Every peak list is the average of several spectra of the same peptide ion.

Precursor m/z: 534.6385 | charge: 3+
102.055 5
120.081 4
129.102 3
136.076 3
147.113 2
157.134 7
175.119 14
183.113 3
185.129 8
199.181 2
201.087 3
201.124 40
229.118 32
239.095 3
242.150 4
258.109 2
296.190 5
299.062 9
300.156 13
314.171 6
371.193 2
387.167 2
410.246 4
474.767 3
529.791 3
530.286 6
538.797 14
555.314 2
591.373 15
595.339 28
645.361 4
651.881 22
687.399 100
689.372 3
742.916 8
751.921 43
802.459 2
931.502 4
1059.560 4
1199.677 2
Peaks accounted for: 102.055: imm(E); 120.081: imm(F); 157.134: int AL-CO; 175.119: y1; 185.129: int AL; 201.087: int EA; 201.124: a2; 229.118: b2; 242.150: int IQ; 258.109: int QE; 296.190: y4²⁺; 300.156: b3; 314.171: int EAL; 371.193: int IQE; 410.246: y6²⁺; 474.767: y7²⁺; 529.791: y8-H2O²⁺; 530.286: y8-NH3²⁺; 538.797: y8²⁺; 591.373: y4; 595.339: y9²⁺; 651.881: y10²⁺; 687.399: y11²⁺; 689.372: y5-NH3; 742.916: y12-H2O²⁺; 751.921: y12²⁺; 802.459: y6-NH3; 931.502: y7-NH3; 1059.560: y8-NH3
Best candidate: VEALIQEIDFLRR
Conf.: 99%
PTMs: none | Theoretical neutral mass: 1600.8937 Da | Share of listed intensity explained: 92% | Residues whose order the peaks leave open: I8-D9, F10-R12

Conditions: The sample was prepared from Homo sapiens. Fragmented by HCD.